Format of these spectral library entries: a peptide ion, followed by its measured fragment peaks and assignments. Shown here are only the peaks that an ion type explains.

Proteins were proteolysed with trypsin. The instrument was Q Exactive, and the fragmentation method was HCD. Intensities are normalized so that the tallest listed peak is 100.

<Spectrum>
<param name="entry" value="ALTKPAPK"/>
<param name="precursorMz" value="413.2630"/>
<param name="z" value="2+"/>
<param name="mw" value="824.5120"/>
<ions>
<ion mz="70.0660" intensity="33" annotation="imm(P)"/>
<ion mz="74.0608" intensity="3" annotation="imm(T)"/>
<ion mz="84.0815" intensity="21" annotation="imm(K-NH3)"/>
<ion mz="86.0971" intensity="50" annotation="imm(L/I)"/>
<ion mz="101.1081" intensity="3" annotation="imm(K)"/>
<ion mz="129.1025" intensity="47" annotation="y1-H2O"/>
<ion mz="130.0864" intensity="5" annotation="y1-NH3"/>
<ion mz="147.1129" intensity="12" annotation="y1"/>
<ion mz="157.1337" intensity="100" annotation="a2"/>
<ion mz="169.0975" intensity="2" annotation="internal PA"/>
<ion mz="185.1286" intensity="31" annotation="b2"/>
<ion mz="187.1440" intensity="2" annotation="internal LT-CO"/>
<ion mz="212.1397" intensity="6" annotation="internal TK-H2O"/>
<ion mz="215.1387" intensity="2" annotation="internal LT"/>
<ion mz="226.1547" intensity="9" annotation="y2-H2O"/>
<ion mz="230.1498" intensity="14" annotation="internal TK"/>
<ion mz="244.1657" intensity="33" annotation="y2"/>
<ion mz="286.1765" intensity="4" annotation="b3"/>
<ion mz="297.1933" intensity="3" annotation="y3-H2O"/>
<ion mz="312.1983" intensity="3" annotation="y6-H2O 2+"/>
<ion mz="315.2010" intensity="3" annotation="y3"/>
<ion mz="321.2030" intensity="15" annotation="y6 2+"/>
<ion mz="327.2026" intensity="1" annotation="internal TKP"/>
<ion mz="331.2058" intensity="3" annotation="b7-H2O 2+"/>
<ion mz="368.7414" intensity="2" annotation="y7-H2O 2+"/>
<ion mz="377.7451" intensity="18" annotation="y7 2+"/>
<ion mz="394.2449" intensity="3" annotation="y4-H2O"/>
<ion mz="396.2581" intensity="2" annotation="b4-H2O"/>
<ion mz="398.2385" intensity="4" annotation="internal TKPA"/>
<ion mz="404.2584" intensity="14" annotation="p-H2O 2+"/>
<ion mz="540.3518" intensity="11" annotation="y5"/>
<ion mz="564.3489" intensity="4" annotation="b6-H2O"/>
<ion mz="582.3616" intensity="9" annotation="b6"/>
<ion mz="623.3868" intensity="3" annotation="y6-H2O"/>
<ion mz="641.3984" intensity="49" annotation="y6"/>
<ion mz="754.4811" intensity="3" annotation="y7"/>
</ions>
</Spectrum>
ID confidence: almost certain